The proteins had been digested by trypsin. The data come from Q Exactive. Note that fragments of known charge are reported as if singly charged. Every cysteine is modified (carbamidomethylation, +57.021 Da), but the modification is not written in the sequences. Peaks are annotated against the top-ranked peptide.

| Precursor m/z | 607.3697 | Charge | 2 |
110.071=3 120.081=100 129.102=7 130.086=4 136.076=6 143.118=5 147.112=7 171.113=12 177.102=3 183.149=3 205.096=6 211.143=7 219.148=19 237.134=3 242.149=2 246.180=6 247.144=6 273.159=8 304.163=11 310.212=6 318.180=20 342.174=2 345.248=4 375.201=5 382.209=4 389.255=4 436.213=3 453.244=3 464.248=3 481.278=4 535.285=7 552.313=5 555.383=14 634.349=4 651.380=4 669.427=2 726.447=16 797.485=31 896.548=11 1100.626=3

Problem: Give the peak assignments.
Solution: 147.112 y1+ +K; 246.180 y2+ +V; 345.248 y3+ +V; 555.383 y5+ +PL; 669.427 y6+ +N; 726.447 y7+ +G; 797.485 y8+ +A; 896.548 y9+ +V; 171.113 b2+ +IG; 318.180 b3+ +F; 129.102 y1-H2O+; 130.086 y1-NH3+; 143.118 a2+; 177.102 int(GF-CO); 183.149 int(PL-CO); 205.096 int(GF); 211.143 int(PL); 219.148 int(FV-CO); 247.144 int(FV); 304.163 int(GFV); 310.212 int(PLV); 342.174 int(VAGN); 375.201 int(GFVA); 382.209 int(GNPL); 120.081 imm F

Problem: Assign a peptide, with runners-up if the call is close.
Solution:
1. IGFVAGNPLVVK (prob. 99%)